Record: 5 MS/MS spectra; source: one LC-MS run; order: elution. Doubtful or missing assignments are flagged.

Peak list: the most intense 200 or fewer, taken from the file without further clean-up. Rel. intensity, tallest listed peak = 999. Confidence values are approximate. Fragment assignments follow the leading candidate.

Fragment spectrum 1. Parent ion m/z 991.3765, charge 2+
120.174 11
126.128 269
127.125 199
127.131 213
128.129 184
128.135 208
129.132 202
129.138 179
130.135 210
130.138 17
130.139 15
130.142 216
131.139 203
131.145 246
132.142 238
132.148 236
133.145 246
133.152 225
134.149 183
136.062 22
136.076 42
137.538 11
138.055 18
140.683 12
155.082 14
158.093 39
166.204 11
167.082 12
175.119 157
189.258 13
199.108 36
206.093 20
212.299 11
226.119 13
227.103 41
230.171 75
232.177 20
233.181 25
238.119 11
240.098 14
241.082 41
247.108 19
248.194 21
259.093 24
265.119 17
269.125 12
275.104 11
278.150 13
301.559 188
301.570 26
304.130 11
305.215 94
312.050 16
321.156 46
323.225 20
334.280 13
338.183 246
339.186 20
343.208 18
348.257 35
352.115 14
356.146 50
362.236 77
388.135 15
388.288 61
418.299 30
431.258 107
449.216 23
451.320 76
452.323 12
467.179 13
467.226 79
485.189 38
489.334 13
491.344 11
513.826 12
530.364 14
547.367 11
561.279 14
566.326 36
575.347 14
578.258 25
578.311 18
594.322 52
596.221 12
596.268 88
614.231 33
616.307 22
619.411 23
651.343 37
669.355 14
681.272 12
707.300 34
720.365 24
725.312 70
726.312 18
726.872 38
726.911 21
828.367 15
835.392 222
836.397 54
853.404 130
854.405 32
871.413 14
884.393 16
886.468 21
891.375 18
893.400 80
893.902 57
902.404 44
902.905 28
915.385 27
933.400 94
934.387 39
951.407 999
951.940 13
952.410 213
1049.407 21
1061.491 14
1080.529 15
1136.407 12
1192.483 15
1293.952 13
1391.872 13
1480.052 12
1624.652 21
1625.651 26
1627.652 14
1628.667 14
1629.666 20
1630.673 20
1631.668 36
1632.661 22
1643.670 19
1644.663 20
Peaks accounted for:
126.128 reporter ion
127.125 reporter ion
127.131 reporter ion
128.129 reporter ion
128.135 reporter ion
129.132 reporter ion
129.138 reporter ion
130.135 reporter ion
130.138 reporter ion
130.139 reporter ion
130.142 reporter ion
131.139 reporter ion
131.145 reporter ion
132.142 reporter ion
132.148 reporter ion
133.145 reporter ion
133.152 reporter ion
134.149 reporter ion
136.076 immonium Y
158.093 y1-NH3
175.119 y1
199.108 int. PE-CO
227.103 int. PE
241.082 int. EE-H2O
259.093 int. EE
305.215 tag ion
321.156 y2-NH3
338.183 y2
339.186 y2 13C
356.146 int. PEE
362.236 b1
388.135 int. EEE
431.258 b2-H3PO4
449.216 y3-H2O
467.226 y3
485.189 int. PEEE
578.258 y4-H2O
594.322 b3-H3PO4
596.268 y4
614.231 int. PEEEE
651.343 b4-H3PO4
707.300 y5-H2O
725.312 y5
726.312 y5 13C
933.400 y7-H2O
934.387 y7-NH3
951.407 y7
952.410 y7 13C
1049.407 y8-NH3
1192.483 y10-H3PO4
Ranking:
1. [TMTpro]-GS[Phospho]YGS[Phospho]DPEEEEYR	firm
Mods: a TMTpro tag on the N-terminus, phosphorylation on S2 and phosphorylation on S5; Elemental formula: C71[13C]7H115N17[15N]2O37P2; Protein match: Tight junction protein 2 (Tjp2, Q9Z0U1)

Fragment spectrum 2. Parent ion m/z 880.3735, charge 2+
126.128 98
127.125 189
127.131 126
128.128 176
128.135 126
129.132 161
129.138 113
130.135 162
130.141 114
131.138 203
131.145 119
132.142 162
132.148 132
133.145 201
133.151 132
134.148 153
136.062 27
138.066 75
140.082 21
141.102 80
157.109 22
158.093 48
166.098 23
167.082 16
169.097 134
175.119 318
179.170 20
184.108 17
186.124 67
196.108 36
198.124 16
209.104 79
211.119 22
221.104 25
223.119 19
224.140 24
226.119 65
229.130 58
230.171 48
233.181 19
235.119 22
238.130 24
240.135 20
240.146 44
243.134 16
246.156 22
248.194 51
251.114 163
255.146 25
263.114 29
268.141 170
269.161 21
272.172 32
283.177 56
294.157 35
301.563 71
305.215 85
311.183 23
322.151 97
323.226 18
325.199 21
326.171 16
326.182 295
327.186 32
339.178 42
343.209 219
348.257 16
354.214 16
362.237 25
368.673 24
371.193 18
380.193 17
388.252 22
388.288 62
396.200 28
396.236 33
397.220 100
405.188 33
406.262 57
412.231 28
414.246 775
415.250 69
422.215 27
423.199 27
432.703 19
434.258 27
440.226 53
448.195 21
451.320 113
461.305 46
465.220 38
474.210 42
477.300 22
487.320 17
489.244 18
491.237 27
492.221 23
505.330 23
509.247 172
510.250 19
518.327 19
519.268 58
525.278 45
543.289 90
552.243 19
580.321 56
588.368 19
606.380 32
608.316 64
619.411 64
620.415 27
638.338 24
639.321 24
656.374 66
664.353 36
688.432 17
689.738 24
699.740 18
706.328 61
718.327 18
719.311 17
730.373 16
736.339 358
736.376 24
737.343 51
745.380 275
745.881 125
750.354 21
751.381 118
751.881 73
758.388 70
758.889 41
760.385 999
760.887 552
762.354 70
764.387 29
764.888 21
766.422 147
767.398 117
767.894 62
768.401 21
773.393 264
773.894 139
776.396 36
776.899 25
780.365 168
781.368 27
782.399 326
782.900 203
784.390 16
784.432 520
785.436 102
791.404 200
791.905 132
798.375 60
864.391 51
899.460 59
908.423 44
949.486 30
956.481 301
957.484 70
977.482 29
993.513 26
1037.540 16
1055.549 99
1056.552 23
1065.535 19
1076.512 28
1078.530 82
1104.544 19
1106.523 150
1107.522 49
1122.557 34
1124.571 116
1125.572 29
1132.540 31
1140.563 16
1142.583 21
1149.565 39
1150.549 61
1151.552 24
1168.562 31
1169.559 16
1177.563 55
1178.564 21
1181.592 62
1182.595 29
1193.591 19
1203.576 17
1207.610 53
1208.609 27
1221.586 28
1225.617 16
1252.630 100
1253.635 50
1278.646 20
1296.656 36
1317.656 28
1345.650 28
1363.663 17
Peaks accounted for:
126.128 reporter ion
127.125 reporter ion
127.131 reporter ion
128.128 reporter ion
128.135 reporter ion
129.132 reporter ion
129.138 reporter ion
130.135 reporter ion
130.141 reporter ion
131.138 reporter ion
131.145 reporter ion
132.142 reporter ion
132.148 reporter ion
133.145 reporter ion
133.151 reporter ion
134.148 reporter ion
157.109 y1-H2O
158.093 y1-NH3
175.119 y1
229.130 y2-NH3
240.135 int. APA
246.156 y2
268.141 b2-H3PO4
325.199 y3-H2O
326.182 y3-NH3
327.186 y3-NH3 13C
339.178 b3-H3PO4
343.209 y3
371.193 int. QLE
396.236 y4-H2O
397.220 y4-NH3
414.246 y4
415.250 y4 13C
440.226 b4-H3PO4
519.268 y10-H2O 2+
525.278 y5-H2O
543.289 y5
656.374 y6
766.422 y7-H2O
767.398 y7-NH3
768.401 y7-NH3 13C
784.432 y7
785.436 y7 13C
899.460 y8
956.481 y9
957.484 y9 13C
1037.540 y10-H2O
1055.549 y10
1056.552 y10 13C
1124.571 y11-H3PO4
1125.572 y11-H3PO4 13C
1225.617 y12-H3PO4
1296.656 y13-H3PO4
Ranking:
1. [Acetyl]-S[Phospho]RATS[Phospho]VGDQLEAPAR	firm
Mods: acetylation on the N-terminus, phosphorylation on S1 and phosphorylation on S5; Elemental formula: C65H112N22O31P2

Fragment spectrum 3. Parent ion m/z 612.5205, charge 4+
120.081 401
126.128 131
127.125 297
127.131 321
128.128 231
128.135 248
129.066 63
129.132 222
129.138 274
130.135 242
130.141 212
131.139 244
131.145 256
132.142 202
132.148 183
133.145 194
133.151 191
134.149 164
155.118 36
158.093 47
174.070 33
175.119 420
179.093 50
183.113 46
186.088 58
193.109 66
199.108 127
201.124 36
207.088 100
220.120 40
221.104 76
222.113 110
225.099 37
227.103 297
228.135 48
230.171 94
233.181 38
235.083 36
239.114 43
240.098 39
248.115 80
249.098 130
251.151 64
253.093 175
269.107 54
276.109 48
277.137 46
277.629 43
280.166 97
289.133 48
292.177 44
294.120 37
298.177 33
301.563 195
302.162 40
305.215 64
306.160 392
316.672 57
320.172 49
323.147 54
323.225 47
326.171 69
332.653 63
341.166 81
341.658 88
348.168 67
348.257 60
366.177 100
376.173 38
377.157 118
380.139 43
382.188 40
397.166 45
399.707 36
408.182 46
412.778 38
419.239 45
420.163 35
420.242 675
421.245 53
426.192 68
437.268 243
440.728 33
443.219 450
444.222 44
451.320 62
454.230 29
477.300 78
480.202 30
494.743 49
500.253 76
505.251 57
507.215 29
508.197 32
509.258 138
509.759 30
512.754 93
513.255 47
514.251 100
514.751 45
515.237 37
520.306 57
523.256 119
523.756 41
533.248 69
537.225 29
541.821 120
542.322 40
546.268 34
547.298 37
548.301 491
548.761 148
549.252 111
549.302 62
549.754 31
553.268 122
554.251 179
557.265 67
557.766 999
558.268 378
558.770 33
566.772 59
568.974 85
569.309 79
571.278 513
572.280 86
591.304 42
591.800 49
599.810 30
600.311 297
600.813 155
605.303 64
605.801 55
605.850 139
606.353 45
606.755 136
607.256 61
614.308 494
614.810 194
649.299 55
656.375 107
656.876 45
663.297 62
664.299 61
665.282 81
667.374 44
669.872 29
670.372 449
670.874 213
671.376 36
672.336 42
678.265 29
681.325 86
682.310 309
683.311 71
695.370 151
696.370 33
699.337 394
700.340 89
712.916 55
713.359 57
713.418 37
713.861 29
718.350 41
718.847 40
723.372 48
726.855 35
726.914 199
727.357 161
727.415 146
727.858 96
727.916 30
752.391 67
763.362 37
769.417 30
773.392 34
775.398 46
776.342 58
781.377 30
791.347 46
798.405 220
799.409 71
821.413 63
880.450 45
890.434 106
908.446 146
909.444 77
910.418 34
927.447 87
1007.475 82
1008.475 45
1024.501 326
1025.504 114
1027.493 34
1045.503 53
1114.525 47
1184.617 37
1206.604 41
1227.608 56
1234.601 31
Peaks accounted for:
120.081 immonium F
126.128 reporter ion
127.125 reporter ion
127.131 reporter ion
128.128 reporter ion
128.135 reporter ion
129.132 reporter ion
129.138 reporter ion
130.135 reporter ion
130.141 reporter ion
131.139 reporter ion
131.145 reporter ion
132.142 reporter ion
132.148 reporter ion
133.145 reporter ion
133.151 reporter ion
134.149 reporter ion
158.093 y1-NH3
175.119 y1
199.108 int. PE-CO
207.088 int. SH-H2O
222.113 y3 2+
225.099 int. SH
227.103 int. PE
228.135 int. VQ
269.107 int. HM
277.629 y4-NH3 2+
289.133 y2-NH3
305.215 tag ion
306.160 y2
326.171 int. PEV
341.658 y5-NH3 2+
397.166 int. QHM
399.707 y6 2+
420.242 b1
421.245 b1 13C
426.192 y3-NH3
443.219 y3
444.222 y3 13C
454.230 int. PEVQ
512.754 y8 2+
513.255 y8 2+ 13C
520.306 a2
523.256 b7-H3PO4 2+
523.756 b7-H3PO4 2+ 13C
548.301 b2
549.302 b2 13C
553.268 y4-H2O
554.251 y4-NH3
571.278 y4
572.280 y4 13C
606.755 b8-H3PO4 2+
607.256 b8-H3PO4 2+ 13C
663.297 b9-H3PO4 2+
667.374 a3
672.336 y11-H3PO4 2+
682.310 y5-NH3
683.311 y5-NH3 13C
695.370 b3
696.370 b3 13C
699.337 y5
700.340 y5 13C
752.391 b4
776.342 b11-H3PO4 2+
781.377 y6-NH3
798.405 y6
799.409 y6 13C
821.413 b5-H3PO4
908.446 b6-H3PO4
909.444 b6-H3PO4 13C
910.418 y7-NH3
927.447 y7
1007.475 y8-NH3
1008.475 y8-NH3 13C
1024.501 y8
1025.504 y8 13C
1045.503 b7-H3PO4
1206.604 y10-H3PO4
Ranking:
1. [TMTpro]-DQFGS[Phospho]SHS[Phospho]LPEVQQHMR	tentative
2. [TMTpro]-DQFGSS[Phospho]HS[Phospho]LPEVQQHMR	tentative
Same sequence; the site is what is uncertain.
Protein match: Protein piccolo (Pclo, Q9QYX7)

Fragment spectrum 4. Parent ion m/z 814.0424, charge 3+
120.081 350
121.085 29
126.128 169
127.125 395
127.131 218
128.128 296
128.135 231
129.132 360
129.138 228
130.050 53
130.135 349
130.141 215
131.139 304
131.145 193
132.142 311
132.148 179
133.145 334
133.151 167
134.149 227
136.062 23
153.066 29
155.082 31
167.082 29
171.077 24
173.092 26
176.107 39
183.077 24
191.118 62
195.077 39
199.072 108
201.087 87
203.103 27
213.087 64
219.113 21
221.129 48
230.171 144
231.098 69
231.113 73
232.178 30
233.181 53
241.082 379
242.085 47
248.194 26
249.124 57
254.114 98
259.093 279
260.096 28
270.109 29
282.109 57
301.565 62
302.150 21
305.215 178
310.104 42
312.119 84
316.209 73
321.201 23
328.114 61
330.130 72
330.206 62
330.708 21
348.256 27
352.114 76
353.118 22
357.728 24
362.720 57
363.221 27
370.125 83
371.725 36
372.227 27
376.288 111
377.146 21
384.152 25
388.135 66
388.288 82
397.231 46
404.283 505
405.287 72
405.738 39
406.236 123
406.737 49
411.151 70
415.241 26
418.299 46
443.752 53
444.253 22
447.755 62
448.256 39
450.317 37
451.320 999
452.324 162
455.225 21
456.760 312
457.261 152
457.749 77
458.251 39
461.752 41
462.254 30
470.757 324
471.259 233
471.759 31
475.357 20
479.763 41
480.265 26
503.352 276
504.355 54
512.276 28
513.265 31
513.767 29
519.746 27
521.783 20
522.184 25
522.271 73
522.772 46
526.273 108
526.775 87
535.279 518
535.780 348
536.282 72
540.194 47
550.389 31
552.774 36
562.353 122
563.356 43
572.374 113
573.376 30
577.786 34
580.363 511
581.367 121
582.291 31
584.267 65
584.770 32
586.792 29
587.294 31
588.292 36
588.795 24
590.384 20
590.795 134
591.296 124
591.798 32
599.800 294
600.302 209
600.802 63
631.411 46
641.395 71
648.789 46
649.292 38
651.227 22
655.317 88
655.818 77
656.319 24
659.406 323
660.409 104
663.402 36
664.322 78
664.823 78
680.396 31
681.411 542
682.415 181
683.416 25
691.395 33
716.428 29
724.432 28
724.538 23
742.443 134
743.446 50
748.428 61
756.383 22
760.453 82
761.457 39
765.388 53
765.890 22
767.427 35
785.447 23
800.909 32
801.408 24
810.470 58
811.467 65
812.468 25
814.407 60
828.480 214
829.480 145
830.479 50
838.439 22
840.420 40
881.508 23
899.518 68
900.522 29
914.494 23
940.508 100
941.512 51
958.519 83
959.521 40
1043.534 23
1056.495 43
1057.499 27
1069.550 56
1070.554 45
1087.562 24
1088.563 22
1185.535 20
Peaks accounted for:
120.081 immonium F
121.085 immonium F 13C
126.128 reporter ion
127.125 reporter ion
127.131 reporter ion
128.128 reporter ion
128.135 reporter ion
129.132 reporter ion
129.138 reporter ion
130.135 reporter ion
130.141 reporter ion
131.139 reporter ion
131.145 reporter ion
132.142 reporter ion
132.148 reporter ion
133.145 reporter ion
133.151 reporter ion
134.149 reporter ion
173.092 int. EA-CO
183.077 int. EA-H2O
191.118 int. AF-CO
201.087 int. EA
203.103 int. TE-CO
213.087 int. TE-H2O
219.113 int. AF
221.129 int. FT-CO
231.098 int. TE
231.113 int. FT-H2O
241.082 int. EE-H2O
242.085 int. EE-H2O 13C
249.124 int. FT
259.093 int. EE
260.096 int. EE 13C
305.215 tag ion
312.119 int. EEA-H2O
330.130 int. EEA
370.125 int. EEE-H2O
376.288 a1
388.135 int. EEE
404.283 b1
405.287 b1 13C
405.738 y4-H2O 2+
451.320 y1
452.324 y1 13C
475.357 a2
503.352 b2
504.355 b2 13C
562.353 y2-H2O
563.356 y2-H2O 13C
572.374 b3-H3PO4
573.376 b3-H3PO4 13C
580.363 y2
581.367 y2 13C
659.406 b4-H3PO4
660.409 b4-H3PO4 13C
663.402 y3-H2O
681.411 y3
682.415 y3 13C
683.416 y3 13C2
760.453 b5-H3PO4
761.457 b5-H3PO4 13C
810.470 y4-H2O
828.480 y4
829.480 y4 13C
830.479 y4 13C2
840.420 b5-H2O
881.508 y5-H2O
899.518 y5
900.522 y5 13C
1056.495 b7-H3PO4
1057.499 b7-H3PO4 13C
1185.535 b8-H3PO4
Ranking:
1. [TMTpro]-VVS[Phospho]STS[Phospho]EEEEAFTEK[TMTpro]	fair
2. [TMTpro]-VVSS[Phospho]TS[Phospho]EEEEAFTEK[TMTpro]	speculative
3. [TMTpro]-VVS[Phospho]ST[Phospho]SEEEEAFTEK[TMTpro]	speculative
Same sequence; the site is what is uncertain.
Protein match: Oxidation resistance protein 1 (Oxr1, Q4KMM3)

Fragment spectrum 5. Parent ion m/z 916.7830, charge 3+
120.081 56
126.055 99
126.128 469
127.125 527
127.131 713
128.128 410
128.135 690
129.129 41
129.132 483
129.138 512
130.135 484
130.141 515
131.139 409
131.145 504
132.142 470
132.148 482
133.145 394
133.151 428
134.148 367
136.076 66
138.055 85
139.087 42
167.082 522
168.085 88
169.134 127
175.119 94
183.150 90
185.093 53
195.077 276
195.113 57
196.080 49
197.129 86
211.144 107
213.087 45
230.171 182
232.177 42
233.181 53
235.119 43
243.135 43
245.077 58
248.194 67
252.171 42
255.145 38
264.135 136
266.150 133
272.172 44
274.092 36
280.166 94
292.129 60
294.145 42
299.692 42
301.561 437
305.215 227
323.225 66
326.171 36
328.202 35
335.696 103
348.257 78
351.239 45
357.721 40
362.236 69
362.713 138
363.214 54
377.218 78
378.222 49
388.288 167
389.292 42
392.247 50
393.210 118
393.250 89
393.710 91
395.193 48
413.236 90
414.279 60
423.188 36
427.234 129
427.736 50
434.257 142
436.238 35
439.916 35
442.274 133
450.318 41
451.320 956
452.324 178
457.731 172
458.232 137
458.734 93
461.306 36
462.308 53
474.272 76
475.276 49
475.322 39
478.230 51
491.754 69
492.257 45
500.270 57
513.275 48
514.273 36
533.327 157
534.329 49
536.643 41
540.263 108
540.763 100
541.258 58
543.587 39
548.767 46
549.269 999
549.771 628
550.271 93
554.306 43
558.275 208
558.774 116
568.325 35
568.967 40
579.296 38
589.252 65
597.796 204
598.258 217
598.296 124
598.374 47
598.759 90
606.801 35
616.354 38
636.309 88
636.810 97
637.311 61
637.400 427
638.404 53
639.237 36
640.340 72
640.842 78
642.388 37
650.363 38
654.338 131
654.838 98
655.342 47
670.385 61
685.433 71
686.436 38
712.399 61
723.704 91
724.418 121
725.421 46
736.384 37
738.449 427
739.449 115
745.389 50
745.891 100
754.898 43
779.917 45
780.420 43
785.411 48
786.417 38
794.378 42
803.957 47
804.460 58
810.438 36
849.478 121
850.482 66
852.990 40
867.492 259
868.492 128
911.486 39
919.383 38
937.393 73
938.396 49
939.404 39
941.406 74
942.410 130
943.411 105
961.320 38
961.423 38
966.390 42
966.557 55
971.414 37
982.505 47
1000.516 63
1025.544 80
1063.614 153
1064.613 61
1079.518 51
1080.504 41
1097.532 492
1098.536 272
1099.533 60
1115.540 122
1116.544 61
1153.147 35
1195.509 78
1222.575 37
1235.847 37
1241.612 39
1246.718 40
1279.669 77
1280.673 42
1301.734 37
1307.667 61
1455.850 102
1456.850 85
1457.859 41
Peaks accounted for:
126.128 reporter ion
127.125 reporter ion
127.131 reporter ion
128.128 reporter ion
128.135 reporter ion
129.129 reporter ion
129.132 reporter ion
129.138 reporter ion
130.135 reporter ion
130.141 reporter ion
131.139 reporter ion
131.145 reporter ion
132.142 reporter ion
132.148 reporter ion
133.145 reporter ion
133.151 reporter ion
134.148 reporter ion
169.134 int. PV-CO
183.150 int. PL-CO
185.093 int. DP-CO
197.129 int. PV
211.144 int. PL
213.087 int. DP
245.077 int. ED
299.692 b2 2+
305.215 tag ion
326.171 int. DPL
328.202 b3 2+
362.713 b4-H3PO4 2+
363.214 b4-H3PO4 2+ 13C
414.279 a1
427.234 b5-H3PO4 2+
427.736 b5-H3PO4 2+ 13C
442.274 b1
451.320 y1
452.324 y1 13C
491.754 b6-H3PO4 2+
492.257 b6-H3PO4 2+ 13C
549.269 b7-H3PO4 2+
549.771 b7-H3PO4 2+ 13C
550.271 b7-H3PO4 2+ 13C2
589.252 b7-H2O 2+
597.796 b8-H3PO4 2+
598.258 b7 2+
598.296 b8-H3PO4 2+ 13C
598.374 b2
598.759 b7 2+ 13C
606.801 y7-H2O 2+
637.400 y2
638.404 y2 13C
654.338 b9-H3PO4 2+
654.838 b9-H3PO4 2+ 13C
655.342 b9-H3PO4 2+ 13C2
724.418 b4-H3PO4
725.421 b4-H3PO4 13C
738.449 y3
739.449 y3 13C
794.378 b11-H3PO4 2+
849.478 y4-H2O
850.482 y4-H2O 13C
867.492 y4
868.492 y4 13C
966.557 y5
982.505 b6-H3PO4
1063.614 y6
1064.613 y6 13C
1097.532 b7-H3PO4
1098.536 b7-H3PO4 13C
1099.533 b7-H3PO4 13C2
1195.509 b7
1307.667 b9-H3PO4
1455.850 y10-H3PO4
1456.850 y10-H3PO4 13C
1457.859 y10-H3PO4 13C2
Ranking:
1. [TMTpro]-HRGS[Phospho]EEDPLLS[Phospho]PVETWK[TMTpro]	firm
Mods: a TMTpro tag on the N-terminus, phosphorylation on S4, phosphorylation on S11 and a TMTpro tag on K17; Elemental formula: C103[13C]14H186N26[15N]4O41P2; Protein match: Rho GTPase-activating protein 5 (Arhgap5, P97393)

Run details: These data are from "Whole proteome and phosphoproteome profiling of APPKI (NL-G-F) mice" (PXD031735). Organism: Mus musculus. Experimental condition: material: brain. Digestion was done with trypsin. Fragment spectra were generated by HCD and measured on Q Exactive HF.